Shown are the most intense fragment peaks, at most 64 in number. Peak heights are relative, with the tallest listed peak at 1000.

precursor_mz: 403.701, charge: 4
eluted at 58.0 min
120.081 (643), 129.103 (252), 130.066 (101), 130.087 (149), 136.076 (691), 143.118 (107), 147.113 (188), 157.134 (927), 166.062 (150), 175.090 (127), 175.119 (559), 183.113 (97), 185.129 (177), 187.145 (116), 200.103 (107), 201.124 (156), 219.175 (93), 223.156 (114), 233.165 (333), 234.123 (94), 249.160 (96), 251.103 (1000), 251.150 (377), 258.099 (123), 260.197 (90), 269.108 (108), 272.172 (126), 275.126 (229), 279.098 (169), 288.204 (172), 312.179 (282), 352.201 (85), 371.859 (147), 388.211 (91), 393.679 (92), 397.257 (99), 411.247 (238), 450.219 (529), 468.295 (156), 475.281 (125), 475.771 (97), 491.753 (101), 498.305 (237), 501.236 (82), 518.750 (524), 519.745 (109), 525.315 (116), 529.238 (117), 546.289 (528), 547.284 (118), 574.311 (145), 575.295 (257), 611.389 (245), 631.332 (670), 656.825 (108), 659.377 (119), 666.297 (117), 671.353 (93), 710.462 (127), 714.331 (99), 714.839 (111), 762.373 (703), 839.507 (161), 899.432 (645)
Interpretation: ALDYIHHMGYVHR (confidence 99%)
Chemical formula: C73H106N22O18S | Bonds covered: 11 of 12 | Protein: STE20-related kinase adapter protein alpha (STRADA, Q7RTN6) | Protein positions: 182-194 | Species: Homo sapiens | Precursor neutral mass: 1610.775 Da | Order not fixed by the main ion series: A1-L2
Fragment assignments: 175.119 -> y1 | 312.179 -> y2 | 411.247 -> y3 | 574.311 -> y4 | 631.332 -> y5 | 762.373 -> y6 | 899.432 -> y7 | 450.219 -> y7²⁺ | 518.750 -> y8²⁺ | 575.295 -> y9²⁺ | 656.825 -> y10²⁺ | 714.331 -> y11²⁺ | 185.129 -> b2 | 519.745 -> b9²⁺ | 157.134 -> a2 | 223.156 -> IH-CO internal | 251.103 -> DY-CO internal | 251.150 -> IH internal | 269.108 -> HM internal | 275.126 -> HH internal | 279.098 -> DY internal | 388.211 -> IHH internal | 529.238 -> DYIH internal | 136.076 -> imm(Y) | 714.839 -> y11²⁺+i

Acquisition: The analysed material came from Homo sapiens. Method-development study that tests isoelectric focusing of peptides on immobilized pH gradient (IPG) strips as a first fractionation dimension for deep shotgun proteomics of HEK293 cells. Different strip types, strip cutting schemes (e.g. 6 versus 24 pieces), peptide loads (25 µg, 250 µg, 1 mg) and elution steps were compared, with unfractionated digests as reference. Experimental condition: run type: fraction series; strain: HEK293; material: cells; dose: 250 µg peptide; fraction: 06. The peptides come from proteins digested with trypsin. Dissociation method: HCD.